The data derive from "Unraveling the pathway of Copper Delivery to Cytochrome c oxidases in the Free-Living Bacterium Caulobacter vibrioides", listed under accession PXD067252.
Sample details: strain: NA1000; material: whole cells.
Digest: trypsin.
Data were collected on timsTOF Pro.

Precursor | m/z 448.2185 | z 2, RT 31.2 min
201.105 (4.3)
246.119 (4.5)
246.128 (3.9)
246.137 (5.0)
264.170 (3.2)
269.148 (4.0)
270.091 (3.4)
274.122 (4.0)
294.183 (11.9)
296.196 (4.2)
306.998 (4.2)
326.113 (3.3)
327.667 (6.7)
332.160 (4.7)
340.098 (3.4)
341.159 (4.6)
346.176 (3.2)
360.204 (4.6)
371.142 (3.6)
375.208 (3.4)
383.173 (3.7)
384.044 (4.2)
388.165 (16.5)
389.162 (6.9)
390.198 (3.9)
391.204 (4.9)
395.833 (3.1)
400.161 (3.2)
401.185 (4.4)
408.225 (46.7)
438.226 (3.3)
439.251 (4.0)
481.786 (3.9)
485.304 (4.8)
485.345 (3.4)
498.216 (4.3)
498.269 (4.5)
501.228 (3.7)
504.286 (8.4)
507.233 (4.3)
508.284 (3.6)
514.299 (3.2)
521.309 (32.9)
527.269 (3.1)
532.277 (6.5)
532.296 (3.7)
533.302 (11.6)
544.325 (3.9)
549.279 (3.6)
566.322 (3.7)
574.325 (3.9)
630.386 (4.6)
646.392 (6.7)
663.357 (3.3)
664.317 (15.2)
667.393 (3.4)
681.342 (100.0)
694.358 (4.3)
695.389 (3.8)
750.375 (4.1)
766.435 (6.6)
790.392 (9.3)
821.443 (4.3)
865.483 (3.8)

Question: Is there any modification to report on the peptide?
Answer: Yes, modified as follows: carbamidomethylation on C3.

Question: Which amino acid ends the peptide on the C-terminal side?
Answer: That is lysine (K).

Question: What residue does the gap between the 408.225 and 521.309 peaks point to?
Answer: Measured gap 113.084 versus residue mass 113.084: a match to leucine or isoleucine (L/I).

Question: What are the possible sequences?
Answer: {"DVC[Carbamidomethyl]INFK": "95%"}

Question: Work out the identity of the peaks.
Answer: 246.128 internal-C[Carbamidomethyl]I-CO; 274.122 internal-C[Carbamidomethyl]I; 294.183 y2; 388.165 internal-C[Carbamidomethyl]IN; 391.204 y3-NH3; 408.225 y3; 504.286 y4-NH3; 521.309 y4; 664.317 y5-NH3; 681.342 y5

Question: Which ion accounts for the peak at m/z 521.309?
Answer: The ion y4 accounts for m/z 521.309: the last 4 residues (INFK), charge 1+.

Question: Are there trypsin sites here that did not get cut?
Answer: None present.

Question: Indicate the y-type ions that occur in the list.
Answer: y2, y3, y4 and y5.

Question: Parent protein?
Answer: Glutamate synthase [NADPH] large chain (gltB, A0A0H3CDU5), residues 720 to 726.